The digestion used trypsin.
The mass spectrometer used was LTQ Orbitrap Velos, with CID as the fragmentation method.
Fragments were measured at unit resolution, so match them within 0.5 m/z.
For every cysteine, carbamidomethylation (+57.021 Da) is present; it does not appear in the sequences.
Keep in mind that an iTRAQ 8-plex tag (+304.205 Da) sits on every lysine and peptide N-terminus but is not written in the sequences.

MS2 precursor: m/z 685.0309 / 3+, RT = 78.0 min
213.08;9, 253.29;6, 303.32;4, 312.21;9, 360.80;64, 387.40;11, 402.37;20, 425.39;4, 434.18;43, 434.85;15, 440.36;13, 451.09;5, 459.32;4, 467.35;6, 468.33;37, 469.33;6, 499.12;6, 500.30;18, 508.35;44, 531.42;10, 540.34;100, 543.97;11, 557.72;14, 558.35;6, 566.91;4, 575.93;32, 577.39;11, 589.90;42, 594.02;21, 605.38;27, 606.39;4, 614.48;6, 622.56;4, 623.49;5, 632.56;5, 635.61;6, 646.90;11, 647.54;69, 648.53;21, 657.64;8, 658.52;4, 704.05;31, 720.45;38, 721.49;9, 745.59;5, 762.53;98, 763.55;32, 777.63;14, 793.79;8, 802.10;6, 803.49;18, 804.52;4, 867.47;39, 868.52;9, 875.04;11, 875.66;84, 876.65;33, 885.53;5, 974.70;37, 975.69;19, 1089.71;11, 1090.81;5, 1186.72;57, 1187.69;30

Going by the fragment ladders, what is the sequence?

The neutral mass calculated from the precursor m/z 685.0309 and charge 3+ is 2052.071 Da.

y ladder as read from the C-terminus, with water plus a proton (19.018) as the base:
y 387.40: +368.38 = an unread stretch
y 500.30: +112.90 = L/I
y 647.54: +147.24 = F
y 762.53: +114.99 = D
y 875.66: +113.13 = L/I
y 974.70: +99.04 = V
y 1089.71: +115.01 = D
y 1186.72: +97.01 = P
Taking the last y ion from MH+ leaves 866.36 = an unread stretch

b series, N-terminal residue first, counted from a proton (1.007):
b1 468.33: +467.32 = Y with the terminal +304.21
b2 605.38: +137.05 = H
b3 720.45: +115.07 = D
b4 867.47: +147.02 = possibly F, or M(+15.99)

From these steps alone: YHD<147.02>PDVLDFL<368.38>. I and L are not distinguished.

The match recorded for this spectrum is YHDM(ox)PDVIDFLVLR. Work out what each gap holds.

- M(ox): calculated 147.035, observed 147.02
- VLR: calculated 368.254, observed 368.38
Its calculated mass is 2052.066 Da, and the precursor gives 2052.071.

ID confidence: very high, 99%
Assigned peaks: b2^2 = 303.32, b3^2 = 360.80, y3 = 387.40, b4^2 = 434.18, a1 = 440.36, b1 = 468.33, b1 M+1 = 469.33, y4 = 500.30, b6-H2O^2 = 531.42, b6^2 = 540.34, a2 = 577.39, b7^2 = 589.90, y10^2 = 594.02, b2 = 605.38, b2 M+1 = 606.39, y5 = 647.54, y5 M+1 = 648.53, b9^2 = 704.05, b3 = 720.45, b3 M+1 = 721.49, y6-NH3 = 745.59, y6 = 762.53, y6 M+1 = 763.55, b10^2 = 777.63, b4 = 867.47, b4 M+1 = 868.52, y7 = 875.66, y7 M+1 = 876.65, y8 = 974.70, y8 M+1 = 975.69, y9 = 1089.71, y9 M+1 = 1090.81, y10 = 1186.72, y10 M+1 = 1187.69